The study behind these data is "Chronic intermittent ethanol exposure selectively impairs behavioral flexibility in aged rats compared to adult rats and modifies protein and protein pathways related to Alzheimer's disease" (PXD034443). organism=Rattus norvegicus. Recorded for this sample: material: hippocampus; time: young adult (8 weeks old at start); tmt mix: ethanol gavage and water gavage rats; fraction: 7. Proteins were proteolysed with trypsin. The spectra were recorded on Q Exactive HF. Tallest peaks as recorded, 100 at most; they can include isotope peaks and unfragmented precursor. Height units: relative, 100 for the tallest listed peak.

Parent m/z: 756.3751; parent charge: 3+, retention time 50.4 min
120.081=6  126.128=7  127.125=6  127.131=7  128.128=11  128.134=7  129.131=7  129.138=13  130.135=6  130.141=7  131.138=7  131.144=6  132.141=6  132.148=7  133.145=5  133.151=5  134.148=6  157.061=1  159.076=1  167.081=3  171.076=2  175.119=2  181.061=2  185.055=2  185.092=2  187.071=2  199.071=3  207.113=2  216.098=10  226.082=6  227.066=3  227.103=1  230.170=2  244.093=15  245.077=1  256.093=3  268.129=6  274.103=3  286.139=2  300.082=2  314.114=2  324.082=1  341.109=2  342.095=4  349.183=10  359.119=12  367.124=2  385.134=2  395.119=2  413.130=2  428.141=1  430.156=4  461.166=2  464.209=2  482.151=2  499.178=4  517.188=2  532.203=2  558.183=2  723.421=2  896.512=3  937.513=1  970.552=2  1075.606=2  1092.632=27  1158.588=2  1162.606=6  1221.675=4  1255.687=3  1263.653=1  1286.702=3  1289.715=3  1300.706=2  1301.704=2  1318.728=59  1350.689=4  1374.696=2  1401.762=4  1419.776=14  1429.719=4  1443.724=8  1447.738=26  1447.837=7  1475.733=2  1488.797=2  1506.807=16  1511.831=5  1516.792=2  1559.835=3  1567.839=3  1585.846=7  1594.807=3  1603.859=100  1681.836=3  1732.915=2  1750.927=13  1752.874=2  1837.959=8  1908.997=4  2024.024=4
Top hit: NEDASFPSTPEPVK(tmtpro)DSSR
Confidence in the match: very strong
Runners-up: none in contention
Bond coverage: 14 of 17; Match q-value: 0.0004; Source protein: Reticulon-4 (Rtn4, Q9JK11); Location: 421-438; Measured neutral mass: 2266.103 Da; Order not shown by the fragments: N1-E2, P12-V13
Peak labels: 120.08 = immonium F | 126.13 = reporter ion | 127.13 = reporter ion | 127.13 = reporter ion | 128.13 = reporter ion | 128.13 = reporter ion | 129.13 = reporter ion | 129.14 = reporter ion | 130.14 = reporter ion | 130.14 = reporter ion | 131.14 = reporter ion | 131.14 = reporter ion | 132.14 = reporter ion | 132.15 = reporter ion | 133.15 = reporter ion | 133.15 = reporter ion | 134.15 = reporter ion | 159.08 = internal-AS | 167.08 = internal-PS-H2O | 175.12 = y1+ | 185.09 = internal-PS | 187.07 = internal-DA | 216.10 = a2+ | 226.08 = b2-H2O+ | 227.07 = b2-NH3+ | 227.10 = internal-PE | 244.09 = b2+ | 245.08 = internal-ED | 256.09 = internal-DAS-H2O | 268.13 = internal-PST-H2O | 274.10 = internal-DAS | 286.14 = internal-PST | 341.11 = b3-H2O+ | 342.10 = b3-NH3+ | 349.18 = y3+ | 359.12 = b3+ | 413.13 = b4-NH3+ | 430.16 = b4+ | 464.21 = y4+ | 499.18 = b5-H2O+ | 517.19 = b5+ | 896.51 = y5+ | 970.55 = internal-PEPVK(tmtpro)D | 1075.61 = y7-NH3+ | 1092.63 = y7+ | 1221.68 = y8+ | 1300.71 = y9-H2O+ | 1301.70 = y9-NH3+ | 1318.73 = y9+ | 1401.76 = y10-H2O+ | 1419.78 = y10+ | 1488.80 = y11-H2O+ | 1506.81 = y11+ | 1585.85 = y12-H2O+ | 1603.86 = y12+ | 1732.92 = y13-H2O+ | 1750.93 = y13+ | 1837.96 = y14+ | 1909.00 = y15+ | 2024.02 = y16+